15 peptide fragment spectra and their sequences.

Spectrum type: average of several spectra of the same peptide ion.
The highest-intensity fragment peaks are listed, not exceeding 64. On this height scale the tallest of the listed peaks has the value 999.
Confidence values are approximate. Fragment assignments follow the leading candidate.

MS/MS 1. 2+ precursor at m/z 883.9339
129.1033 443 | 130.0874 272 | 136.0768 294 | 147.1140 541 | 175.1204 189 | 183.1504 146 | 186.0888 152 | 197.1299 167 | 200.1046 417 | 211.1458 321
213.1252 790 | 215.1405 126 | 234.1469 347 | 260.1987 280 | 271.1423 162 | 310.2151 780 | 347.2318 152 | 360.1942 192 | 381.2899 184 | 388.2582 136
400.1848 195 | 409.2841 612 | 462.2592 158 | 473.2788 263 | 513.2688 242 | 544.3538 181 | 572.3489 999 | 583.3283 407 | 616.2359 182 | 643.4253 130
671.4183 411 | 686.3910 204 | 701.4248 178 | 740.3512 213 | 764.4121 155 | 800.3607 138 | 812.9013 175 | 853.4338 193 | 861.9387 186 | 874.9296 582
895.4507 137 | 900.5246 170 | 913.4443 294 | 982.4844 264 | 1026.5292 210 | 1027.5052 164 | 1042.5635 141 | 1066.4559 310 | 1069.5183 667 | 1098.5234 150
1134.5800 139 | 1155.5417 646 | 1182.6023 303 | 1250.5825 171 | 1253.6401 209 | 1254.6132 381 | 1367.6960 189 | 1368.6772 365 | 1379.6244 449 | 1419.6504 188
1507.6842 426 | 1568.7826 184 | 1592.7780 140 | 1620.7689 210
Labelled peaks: y(1) +K (147.1140), y(2) +I (260.1987), y(3) +Q (388.2582), y(6) +LAE (701.4248), y(9) +MED[Cation:Na] (1098.5234), y(10) +G (1155.5417), y(11) +V (1254.6132), y(12) +L (1367.6960), y(15)++ +GAE (812.9013), b(3) +AAG (200.1046), b(4) +A (271.1423), b(5) +E (400.1848), b(6) +L (513.2688), b(11) (1066.4559), b(13) +LA (1250.5825), b(14) +E (1379.6244), b(15) +Q (1507.6842), b(16) +I (1620.7689), y(1)-H2O (129.1033), y(1)-NH3 (130.0874), a(16) (1592.7780), precursor-H2O++ (874.9296)
Assignment: AAGAELVGMEDLAEQIK plus a sodium ion in place of a proton (+21.982 Da), site not determined, 99%

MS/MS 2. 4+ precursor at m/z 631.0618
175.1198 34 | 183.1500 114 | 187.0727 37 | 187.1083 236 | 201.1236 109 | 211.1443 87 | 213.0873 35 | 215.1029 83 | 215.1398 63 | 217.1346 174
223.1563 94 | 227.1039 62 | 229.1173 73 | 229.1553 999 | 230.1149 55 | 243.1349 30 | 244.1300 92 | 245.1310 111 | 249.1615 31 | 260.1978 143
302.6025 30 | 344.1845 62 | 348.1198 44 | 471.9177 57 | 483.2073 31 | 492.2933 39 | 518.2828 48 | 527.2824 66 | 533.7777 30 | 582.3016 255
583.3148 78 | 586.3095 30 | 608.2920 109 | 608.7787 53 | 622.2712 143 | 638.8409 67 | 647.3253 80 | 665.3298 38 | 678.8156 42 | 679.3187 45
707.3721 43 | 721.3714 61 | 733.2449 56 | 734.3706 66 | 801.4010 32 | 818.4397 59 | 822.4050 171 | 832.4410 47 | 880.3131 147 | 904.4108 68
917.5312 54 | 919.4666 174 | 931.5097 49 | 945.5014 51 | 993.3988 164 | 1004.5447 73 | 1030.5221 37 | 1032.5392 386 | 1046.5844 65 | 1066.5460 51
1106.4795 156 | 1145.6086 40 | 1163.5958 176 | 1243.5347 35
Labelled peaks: y(2) +LK (260.1978), y(4) +EE (518.2828), y(5) +E (647.3253), y(7) +GK (832.4410), y(8) +S (919.4666), y(9) +F (1066.5460), y(9)++ (533.7777), y(10) +P (1163.5958), y(10)++ (582.3016), y(11)++ +L (638.8409), y(12)++ +H (707.3721), y(12)+++ (471.9177)
Assignment: DCYICHFLLHLPFSGKEEELK, 90%

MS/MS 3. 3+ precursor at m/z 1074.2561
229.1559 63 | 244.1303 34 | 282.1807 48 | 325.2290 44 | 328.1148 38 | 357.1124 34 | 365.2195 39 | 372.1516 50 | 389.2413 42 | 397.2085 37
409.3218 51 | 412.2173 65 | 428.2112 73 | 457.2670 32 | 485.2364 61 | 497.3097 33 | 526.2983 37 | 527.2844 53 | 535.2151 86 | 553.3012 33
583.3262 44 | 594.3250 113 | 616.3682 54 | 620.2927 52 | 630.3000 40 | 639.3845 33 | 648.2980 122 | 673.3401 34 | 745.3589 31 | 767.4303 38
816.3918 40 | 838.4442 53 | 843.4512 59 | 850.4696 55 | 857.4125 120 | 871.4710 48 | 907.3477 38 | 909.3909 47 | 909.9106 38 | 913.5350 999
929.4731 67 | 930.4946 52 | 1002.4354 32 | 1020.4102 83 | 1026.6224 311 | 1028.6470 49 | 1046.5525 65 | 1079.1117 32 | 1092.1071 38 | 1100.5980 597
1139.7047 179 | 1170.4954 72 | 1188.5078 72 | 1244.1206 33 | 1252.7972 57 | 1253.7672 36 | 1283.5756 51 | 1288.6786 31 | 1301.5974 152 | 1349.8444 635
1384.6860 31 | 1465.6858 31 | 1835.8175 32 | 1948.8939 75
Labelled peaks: y(3) +IEK (389.2413), y(5) +NI (616.3682), y(8) +PSI (913.5350), y(8)++ (457.2670), y(9) +I (1026.6224), y(10) +I (1139.7047), y(11) +L (1252.7972), y(12) +P (1349.8444), b(6) (485.2364), b(7) +Y (648.2980), b(8) +P (745.3589), b(9) +A (816.3918), b(10) +I (929.4731), b(14) (1384.6860), b(7)-H2O (630.3000), internal-PAI (282.1807), internal-PDD (328.1148), internal-PSIN (412.2173)
Assignment: IADGGAYPAIKPDDIC[Carbamidomethyl]TLPLIIPSINIIEK, 90%

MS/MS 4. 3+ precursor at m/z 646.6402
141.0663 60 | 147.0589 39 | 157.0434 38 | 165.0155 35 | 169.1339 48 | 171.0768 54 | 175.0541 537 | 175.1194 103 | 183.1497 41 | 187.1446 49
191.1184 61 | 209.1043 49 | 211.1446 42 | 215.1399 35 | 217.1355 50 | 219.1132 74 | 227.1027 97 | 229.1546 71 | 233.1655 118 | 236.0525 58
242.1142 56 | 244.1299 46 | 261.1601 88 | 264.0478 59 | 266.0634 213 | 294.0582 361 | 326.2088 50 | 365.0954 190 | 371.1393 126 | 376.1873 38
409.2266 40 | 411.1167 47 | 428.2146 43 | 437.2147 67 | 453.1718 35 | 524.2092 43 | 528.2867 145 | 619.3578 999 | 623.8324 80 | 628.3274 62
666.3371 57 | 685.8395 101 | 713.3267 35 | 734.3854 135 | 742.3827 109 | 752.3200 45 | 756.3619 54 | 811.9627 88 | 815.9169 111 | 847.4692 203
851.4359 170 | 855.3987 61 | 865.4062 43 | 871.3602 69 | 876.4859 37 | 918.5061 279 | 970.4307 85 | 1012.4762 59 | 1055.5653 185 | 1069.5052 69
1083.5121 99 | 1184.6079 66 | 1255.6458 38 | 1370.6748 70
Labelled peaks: y(1) +R (175.1194), y(5) (619.3578), y(6) +D (734.3854), y(7) +L (847.4692), y(8) +A (918.5061), y(9) +H (1055.5653), y(9)++ (528.2867), y(10) +E (1184.6079), y(11) +A (1255.6458), y(11)++ (628.3274), y(12) +D (1370.6748), y(12)++ (685.8395), y(13)++ +I (742.3827), y(14)++ +F (815.9169), y(15)++ +A (851.4359), internal-PI-CO (183.1497), internal-AF-CO (191.1184), internal-HA (209.1043), internal-PI (211.1446), internal-AF (219.1132), internal-FI-CO (233.1655), internal-FI (261.1601), internal-FID (376.1873), internal-HALD (437.2147), internal-DAEH (453.1718)
Assignment: TC[Dioxidation]AFIDAEHALDPIYAR, 99%

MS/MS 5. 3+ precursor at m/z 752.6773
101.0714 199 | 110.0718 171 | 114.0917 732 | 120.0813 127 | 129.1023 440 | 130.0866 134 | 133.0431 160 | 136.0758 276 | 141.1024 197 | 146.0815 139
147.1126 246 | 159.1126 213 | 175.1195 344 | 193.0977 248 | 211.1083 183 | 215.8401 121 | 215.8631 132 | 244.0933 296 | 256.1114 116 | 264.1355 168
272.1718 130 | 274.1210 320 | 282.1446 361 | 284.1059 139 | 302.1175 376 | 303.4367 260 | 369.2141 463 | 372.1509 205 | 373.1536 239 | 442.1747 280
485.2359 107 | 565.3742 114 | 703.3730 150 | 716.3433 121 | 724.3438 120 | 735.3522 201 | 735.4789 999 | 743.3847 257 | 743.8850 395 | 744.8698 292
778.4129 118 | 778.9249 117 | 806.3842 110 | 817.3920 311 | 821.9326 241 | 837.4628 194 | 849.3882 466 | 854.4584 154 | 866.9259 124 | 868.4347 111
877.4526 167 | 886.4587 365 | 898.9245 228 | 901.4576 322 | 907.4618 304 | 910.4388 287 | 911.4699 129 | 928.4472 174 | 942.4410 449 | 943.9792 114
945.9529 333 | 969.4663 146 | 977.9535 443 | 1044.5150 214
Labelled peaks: y(1) +R (175.1195), y(6) (703.3730), y(8) +GF (907.4618), y(9) +H (1044.5150), y(12)++ +QQM[Oxidation] (724.3438), y(14)++ +SY (849.3882), y(15)++ +V (898.9245), y(16)++ +S (942.4410), y(17)++ +A (977.9535), b(2) +[Acetyl]-VC[Carbamidomethyl] (302.1175), b(3) +A (373.1536), y(14)-CH4SO++ (817.3920), y(15)-CH4SO++ (866.9259), y(16)-CH4SO++ (910.4388), y(17)-CH4SO++ (945.9529), b(2)-H2O (284.1059), b(4)-H2O (442.1747), a(1) (114.0917), a(2) (274.1210), immonium Q (101.0714), immonium H (110.0718), immonium F (120.0813), immonium C(cam) (133.0431), immonium Y (136.0758)
Assignment: [Acetyl]-VC[Carbamidomethyl]ASVSYQQM[Oxidation]HGFSAEQLR, 99%

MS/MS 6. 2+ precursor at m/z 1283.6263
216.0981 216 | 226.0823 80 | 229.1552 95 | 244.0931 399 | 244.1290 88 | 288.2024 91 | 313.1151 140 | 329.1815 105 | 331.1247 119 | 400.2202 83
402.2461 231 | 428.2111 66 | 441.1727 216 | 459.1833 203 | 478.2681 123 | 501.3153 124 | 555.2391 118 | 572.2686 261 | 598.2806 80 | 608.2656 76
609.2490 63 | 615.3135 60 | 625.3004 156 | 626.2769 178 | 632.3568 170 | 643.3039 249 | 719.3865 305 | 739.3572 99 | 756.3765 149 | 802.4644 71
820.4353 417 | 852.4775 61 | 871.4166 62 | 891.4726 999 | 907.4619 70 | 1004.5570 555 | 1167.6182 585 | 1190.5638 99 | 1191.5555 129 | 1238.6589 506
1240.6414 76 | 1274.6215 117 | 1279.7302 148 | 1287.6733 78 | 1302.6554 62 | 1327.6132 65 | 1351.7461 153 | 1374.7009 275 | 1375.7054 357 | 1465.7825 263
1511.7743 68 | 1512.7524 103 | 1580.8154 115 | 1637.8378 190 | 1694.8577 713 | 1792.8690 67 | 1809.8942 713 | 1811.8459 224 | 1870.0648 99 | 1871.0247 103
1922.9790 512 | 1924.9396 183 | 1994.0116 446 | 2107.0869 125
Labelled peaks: y(2) +LR (288.2024), y(3) +N (402.2461), y(4) +V (501.3153), y(5) +M (632.3568), y(6) +S (719.3865), y(7) +T (820.4353), y(8) +A (891.4726), y(9) +I (1004.5570), y(10) +Y (1167.6182), y(11) +A (1238.6589), y(12) +L (1351.7461), y(13) +N (1465.7825), y(14) +D (1580.8154), y(15) +G (1637.8378), y(16) +G (1694.8577), y(17) +D (1809.8942), y(18) +L (1922.9790), y(19) +A (1994.0116), y(20) +L (2107.0869), b(2) +NE (244.0931), b(3) +S (331.1247), y(17)-NH3 (1792.8690), b(2)-H2O (226.0823), b(3)-H2O (313.1151), b(5)-H2O (555.2391), b(6)-H2O (626.2769), b(7)-H2O (739.3572), a(2) (216.0981), precursor-H2O++ (1274.6215)
Assignment: NESQ[Deamidated]LALDGGDNLAYIATSMVNLR, 98%

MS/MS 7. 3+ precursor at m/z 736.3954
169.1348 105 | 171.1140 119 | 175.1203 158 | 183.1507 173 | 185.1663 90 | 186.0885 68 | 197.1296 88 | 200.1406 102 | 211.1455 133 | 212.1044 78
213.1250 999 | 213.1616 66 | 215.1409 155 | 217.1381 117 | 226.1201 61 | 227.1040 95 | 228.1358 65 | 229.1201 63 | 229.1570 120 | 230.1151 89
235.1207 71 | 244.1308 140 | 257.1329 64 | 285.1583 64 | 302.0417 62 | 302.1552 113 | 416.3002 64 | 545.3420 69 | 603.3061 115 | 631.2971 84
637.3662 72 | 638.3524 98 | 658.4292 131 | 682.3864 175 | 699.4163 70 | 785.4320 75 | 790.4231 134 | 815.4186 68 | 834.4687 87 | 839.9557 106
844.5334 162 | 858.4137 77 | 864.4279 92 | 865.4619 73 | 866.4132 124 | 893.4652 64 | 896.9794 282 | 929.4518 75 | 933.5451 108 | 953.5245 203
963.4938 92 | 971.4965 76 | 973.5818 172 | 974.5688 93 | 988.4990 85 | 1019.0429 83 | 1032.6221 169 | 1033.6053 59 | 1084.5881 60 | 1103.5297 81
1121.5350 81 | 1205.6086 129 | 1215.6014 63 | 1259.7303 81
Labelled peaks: y(1) +R (175.1203), y(3) +KI (416.3002), y(4) +E (545.3420), y(5) +L (658.4292), y(7) +SV (844.5334), y(8) +E (973.5818), y(14)++ (790.4231), y(15)++ +V (839.9557), y(16)++ +N (896.9794), y(17)++ +L (953.5245), y(18)++ +M (1019.0429), b(2) +GL (171.1140), b(3) +M (302.1552), b(8) (866.4132), b(11) +PAS (1121.5350), y(3)-NH3++ (200.1406), b(11)-H2O (1103.5297), y(8) isotope (974.5688)
Assignment: GLMLNVTDPASIESVLEKIR with a sodium ion in place of a proton (+21.982 Da) (unlocalised), 99%

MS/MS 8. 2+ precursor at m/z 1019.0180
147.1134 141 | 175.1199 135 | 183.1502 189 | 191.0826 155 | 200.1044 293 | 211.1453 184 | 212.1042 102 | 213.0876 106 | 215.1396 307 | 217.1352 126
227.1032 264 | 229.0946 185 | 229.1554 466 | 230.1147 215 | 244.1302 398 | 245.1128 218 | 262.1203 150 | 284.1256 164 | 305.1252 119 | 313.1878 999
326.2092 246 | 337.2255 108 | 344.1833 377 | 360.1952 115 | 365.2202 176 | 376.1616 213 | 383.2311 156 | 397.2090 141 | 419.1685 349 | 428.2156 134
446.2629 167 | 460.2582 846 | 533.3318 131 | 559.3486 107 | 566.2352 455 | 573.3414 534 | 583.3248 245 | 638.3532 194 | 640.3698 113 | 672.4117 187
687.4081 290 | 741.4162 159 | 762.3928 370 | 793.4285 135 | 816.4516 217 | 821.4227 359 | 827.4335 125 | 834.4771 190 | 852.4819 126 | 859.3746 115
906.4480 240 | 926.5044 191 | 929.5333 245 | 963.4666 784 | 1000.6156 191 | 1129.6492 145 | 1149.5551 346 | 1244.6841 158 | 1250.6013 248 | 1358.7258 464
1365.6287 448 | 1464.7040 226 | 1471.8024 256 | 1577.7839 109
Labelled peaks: y(1) +K (147.1134), y(4) +DAL (446.2629), y(5) +I (559.3486), y(7) +GA (687.4081), y(8) +E (816.4516), y(9) +L (929.5333), y(11) +SL (1129.6492), y(12) +D (1244.6841), y(13) +N (1358.7258), y(14) +I (1471.8024), b(1) +[Carbamyl]-F (191.0826), b(2) +N (305.1252), b(3) +N (419.1685), b(4) +F (566.2352), internal-NNF (376.1616)
Assignment: [Carbamyl]-FNNFINDSLLEGAIDALK, 99%

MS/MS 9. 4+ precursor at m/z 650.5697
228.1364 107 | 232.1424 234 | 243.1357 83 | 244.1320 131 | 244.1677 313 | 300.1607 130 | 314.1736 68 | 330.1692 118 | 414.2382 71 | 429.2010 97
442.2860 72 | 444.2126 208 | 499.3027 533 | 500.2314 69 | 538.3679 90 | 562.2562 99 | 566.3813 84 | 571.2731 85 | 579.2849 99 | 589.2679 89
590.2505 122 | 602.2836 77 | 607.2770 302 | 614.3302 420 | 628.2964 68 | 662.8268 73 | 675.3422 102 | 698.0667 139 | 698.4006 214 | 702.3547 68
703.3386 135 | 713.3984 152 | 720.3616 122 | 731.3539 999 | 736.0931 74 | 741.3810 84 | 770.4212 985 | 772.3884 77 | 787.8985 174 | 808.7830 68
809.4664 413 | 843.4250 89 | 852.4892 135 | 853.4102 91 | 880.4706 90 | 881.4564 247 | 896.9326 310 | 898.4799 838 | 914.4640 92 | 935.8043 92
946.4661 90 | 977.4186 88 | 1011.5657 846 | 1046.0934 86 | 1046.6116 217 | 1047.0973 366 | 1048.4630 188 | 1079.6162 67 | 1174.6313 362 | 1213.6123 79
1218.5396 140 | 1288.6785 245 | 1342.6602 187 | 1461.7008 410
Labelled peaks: y(2) +GR (232.1424), y(5) +GPI (499.3027), y(6) +D (614.3302), y(7) +V (713.3984), y(8) +G (770.4212), y(9) +Q (898.4799), y(10) +L (1011.5657), y(11) +Y (1174.6313), y(12) +N (1288.6785), y(9)-H2O (880.4706), y(9)-NH3 (881.4564), internal-TDL (330.1692), internal-TDLN (444.2126)
Assignment: YLC[Carbamidomethyl]NTSSRTDLNYLQGVDGPIGR, 90%

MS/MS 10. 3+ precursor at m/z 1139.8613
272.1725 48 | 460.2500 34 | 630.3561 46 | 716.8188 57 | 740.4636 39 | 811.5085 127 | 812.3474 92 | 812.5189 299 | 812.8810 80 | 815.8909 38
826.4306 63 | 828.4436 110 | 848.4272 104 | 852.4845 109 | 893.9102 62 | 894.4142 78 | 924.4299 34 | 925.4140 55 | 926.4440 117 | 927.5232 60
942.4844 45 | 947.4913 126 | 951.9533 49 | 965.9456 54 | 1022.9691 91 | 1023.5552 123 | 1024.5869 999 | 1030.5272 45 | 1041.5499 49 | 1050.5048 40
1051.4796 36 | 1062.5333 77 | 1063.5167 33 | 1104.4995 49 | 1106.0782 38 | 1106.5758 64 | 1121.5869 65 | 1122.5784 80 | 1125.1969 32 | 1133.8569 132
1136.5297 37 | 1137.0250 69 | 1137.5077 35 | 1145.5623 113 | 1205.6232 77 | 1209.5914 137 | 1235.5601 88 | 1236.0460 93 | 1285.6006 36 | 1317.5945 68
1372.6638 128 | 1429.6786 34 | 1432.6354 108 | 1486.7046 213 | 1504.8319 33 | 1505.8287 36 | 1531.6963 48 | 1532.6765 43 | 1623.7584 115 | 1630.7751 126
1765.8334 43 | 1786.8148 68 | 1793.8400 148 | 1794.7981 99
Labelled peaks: y(2) +PR (272.1725), y(4) +ST (460.2500), y(6) +AV (630.3561), y(8) +SM (848.4272), y(9) +V (947.4913), y(10) +D (1062.5333), y(14)++ (812.8810), y(15)++ +Y (894.4142), y(20)++ (1137.0250), b(9) (1030.5272), b(10) +D (1145.5623), b(12) +GD (1317.5945), b(13) +D (1432.6354), b(13)++ (716.8188), b(14) +V (1531.6963), b(15) +V (1630.7751), b(15)++ (815.8909), b(16) +Y (1793.8400), b(17)++ +H (965.9456), b(18)++ +N (1022.9691), b(19)++ +Y (1104.4995), b(21)++ +F[Deamidated]D (1236.0460), b(22)++ +V (1285.6006), a(16) (1765.8334), precursor-H2O+++ (1133.8569), y(20)++ isotope (1137.5077), b(14) isotope (1532.6765)
Assignment: RYPEVNASIDGDDVVYHNYF[Deamidated]DVSMAVSTPR, 99%

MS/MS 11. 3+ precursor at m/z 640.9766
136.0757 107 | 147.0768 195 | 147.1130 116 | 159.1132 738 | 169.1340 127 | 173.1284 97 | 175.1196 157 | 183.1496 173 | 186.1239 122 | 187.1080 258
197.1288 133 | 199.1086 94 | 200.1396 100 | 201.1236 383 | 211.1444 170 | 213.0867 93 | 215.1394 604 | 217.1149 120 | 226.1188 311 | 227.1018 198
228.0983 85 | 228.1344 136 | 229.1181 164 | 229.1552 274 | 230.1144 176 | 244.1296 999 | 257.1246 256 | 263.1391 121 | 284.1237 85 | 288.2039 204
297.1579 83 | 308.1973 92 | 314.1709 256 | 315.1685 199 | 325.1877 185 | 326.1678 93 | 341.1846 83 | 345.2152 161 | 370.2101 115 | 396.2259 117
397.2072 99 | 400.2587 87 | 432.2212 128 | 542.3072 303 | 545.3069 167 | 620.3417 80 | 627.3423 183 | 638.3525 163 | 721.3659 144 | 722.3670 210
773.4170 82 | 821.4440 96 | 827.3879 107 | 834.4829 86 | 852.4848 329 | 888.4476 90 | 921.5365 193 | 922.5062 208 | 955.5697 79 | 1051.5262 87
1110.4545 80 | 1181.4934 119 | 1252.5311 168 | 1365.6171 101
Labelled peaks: y(1) +K (147.1130), y(4) +NNG (432.2212), y(5) +L (545.3069), y(7) +EV (773.4170), y(8) +D (888.4476), y(9) +C[Cysteinyl] (1110.4545), y(10) +A (1181.4934), y(11) +A (1252.5311), y(12) +I (1365.6171), b(2) +SV (187.1080), y(2)-H2O (186.1239), y(6)-NH3 (627.3423), a(2) (159.1132), internal-ANA (257.1246), internal-ANAI (370.2101)
Assignment: SVANAIIAAC[Cysteinyl]DEVLNNGK, 99%

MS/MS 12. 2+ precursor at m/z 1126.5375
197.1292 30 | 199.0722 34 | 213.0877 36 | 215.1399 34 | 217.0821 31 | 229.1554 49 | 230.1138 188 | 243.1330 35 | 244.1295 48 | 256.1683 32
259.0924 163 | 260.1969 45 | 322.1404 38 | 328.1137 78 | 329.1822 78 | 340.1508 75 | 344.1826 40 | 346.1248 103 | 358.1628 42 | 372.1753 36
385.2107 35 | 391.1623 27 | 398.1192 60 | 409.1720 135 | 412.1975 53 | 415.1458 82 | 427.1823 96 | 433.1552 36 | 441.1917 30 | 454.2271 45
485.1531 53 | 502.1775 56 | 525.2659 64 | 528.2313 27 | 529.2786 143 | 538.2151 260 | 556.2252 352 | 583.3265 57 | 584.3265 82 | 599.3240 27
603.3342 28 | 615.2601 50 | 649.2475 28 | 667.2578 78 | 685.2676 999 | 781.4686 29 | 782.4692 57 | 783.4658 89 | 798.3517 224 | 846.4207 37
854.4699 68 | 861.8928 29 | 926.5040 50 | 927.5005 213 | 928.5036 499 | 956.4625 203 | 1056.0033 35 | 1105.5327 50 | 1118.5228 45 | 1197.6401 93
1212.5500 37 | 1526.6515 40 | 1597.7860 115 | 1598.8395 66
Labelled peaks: y(2) +LK (260.1969), y(5) +IDD (603.3342), y(8) +GAD (846.4207), y(11) +HND (1212.5500)
Assignment: VLES[Acetyl]AIANAEHNDGADIDDLK, 90%

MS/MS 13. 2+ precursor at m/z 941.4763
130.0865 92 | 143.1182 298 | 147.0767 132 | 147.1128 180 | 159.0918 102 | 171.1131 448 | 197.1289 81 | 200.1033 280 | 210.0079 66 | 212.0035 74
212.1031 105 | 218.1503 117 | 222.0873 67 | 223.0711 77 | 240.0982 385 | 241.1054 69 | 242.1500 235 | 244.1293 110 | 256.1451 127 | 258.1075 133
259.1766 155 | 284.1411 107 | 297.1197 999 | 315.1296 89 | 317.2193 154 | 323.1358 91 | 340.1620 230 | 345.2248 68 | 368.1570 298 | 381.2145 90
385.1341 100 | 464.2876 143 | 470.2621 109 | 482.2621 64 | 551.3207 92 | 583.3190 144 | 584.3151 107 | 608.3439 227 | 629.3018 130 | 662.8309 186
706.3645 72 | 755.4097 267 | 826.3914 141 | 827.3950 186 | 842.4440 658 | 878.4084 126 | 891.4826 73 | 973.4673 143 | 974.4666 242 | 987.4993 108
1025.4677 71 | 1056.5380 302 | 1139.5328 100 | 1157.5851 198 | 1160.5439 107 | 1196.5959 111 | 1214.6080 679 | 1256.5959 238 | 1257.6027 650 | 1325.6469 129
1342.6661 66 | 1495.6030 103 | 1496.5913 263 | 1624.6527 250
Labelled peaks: y(1) +K (147.1128), y(3) +GL (317.2193), y(4) +F (464.2876), y(5) +S (551.3207), y(6) +G (608.3439), y(7) +F (755.4097), y(8) +S (842.4440), y(10) +DV (1056.5380), y(11) +T (1157.5851), y(12) +G (1214.6080), y(13) +Q (1342.6661), y(1)-NH3 (130.0865), y(12)-H2O (1196.5959), y(13)-NH3 (1325.6469), y(13)-H2O++ (662.8309), b(12)-H2O (1256.5959), b(12)-NH3++ (629.3018), internal-GLA (242.1500)
Assignment: [Formyl]-NRGLAQGTDVSFGSFGLK, 99%

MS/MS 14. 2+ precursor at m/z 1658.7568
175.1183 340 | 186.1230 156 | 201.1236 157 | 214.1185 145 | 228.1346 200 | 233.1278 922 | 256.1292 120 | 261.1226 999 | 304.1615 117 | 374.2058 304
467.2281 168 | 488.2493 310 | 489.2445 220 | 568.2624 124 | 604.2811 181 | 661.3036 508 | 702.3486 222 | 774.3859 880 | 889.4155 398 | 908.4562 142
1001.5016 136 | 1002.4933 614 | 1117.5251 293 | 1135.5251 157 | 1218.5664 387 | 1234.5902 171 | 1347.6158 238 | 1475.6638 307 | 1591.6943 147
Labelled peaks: y(1) +R (175.1183), y(2) +E (304.1615), y(3) +Y (467.2281), y(4) +H (604.2811), y(5) +G (661.3036), y(6) +L (774.3859), y(7) +D (889.4155), y(8) +L (1002.4933), y(9) +D (1117.5251), y(10) +T (1218.5664), y(11) +E (1347.6158), y(13) +GA (1475.6638), b(3) +PGT (256.1292), a(3) (228.1346), internal-VT (201.1236)
Assignment: PGTM[Oxidation]SPIQHGEVFVTEDGAETDLDLGHYER, 85%; alternatively other, 15%

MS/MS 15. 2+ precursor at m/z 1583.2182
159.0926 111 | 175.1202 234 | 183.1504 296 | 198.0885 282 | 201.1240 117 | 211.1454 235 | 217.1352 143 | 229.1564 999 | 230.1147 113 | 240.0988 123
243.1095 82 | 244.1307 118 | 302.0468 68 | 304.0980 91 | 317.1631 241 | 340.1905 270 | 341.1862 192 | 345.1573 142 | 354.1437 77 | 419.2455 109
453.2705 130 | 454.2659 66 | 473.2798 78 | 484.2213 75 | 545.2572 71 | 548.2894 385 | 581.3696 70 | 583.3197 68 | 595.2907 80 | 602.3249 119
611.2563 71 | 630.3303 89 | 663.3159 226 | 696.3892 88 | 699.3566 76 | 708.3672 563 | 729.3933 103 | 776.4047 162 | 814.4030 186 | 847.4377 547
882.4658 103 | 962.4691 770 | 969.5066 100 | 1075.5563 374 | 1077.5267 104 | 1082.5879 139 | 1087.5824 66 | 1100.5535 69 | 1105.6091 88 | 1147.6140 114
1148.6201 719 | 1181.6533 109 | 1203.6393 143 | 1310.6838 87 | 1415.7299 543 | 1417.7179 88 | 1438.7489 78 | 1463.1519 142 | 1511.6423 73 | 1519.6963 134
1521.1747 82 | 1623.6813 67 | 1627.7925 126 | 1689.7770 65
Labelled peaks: y(1) +R (175.1202), y(3) +LM (419.2455), y(4) +E (548.2894), y(5) +D (663.3159), y(6) +L (776.4047), y(7) +A (847.4377), y(8) +D (962.4691), y(9) +I (1075.5563), y(10) +K (1203.6393), y(12) +PD (1415.7299), y(14) +PD (1627.7925), y(14)++ (814.4030), internal-PDK (341.1862), internal-PDKI (454.2659), immonium W (159.0926)
Assignment: DWSQVEQNPFFC[Carbamidomethyl]PDPDKIDALDELMR, 90%

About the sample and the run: Derived from Escherichia coli. MS/MS fragmentation: HCD.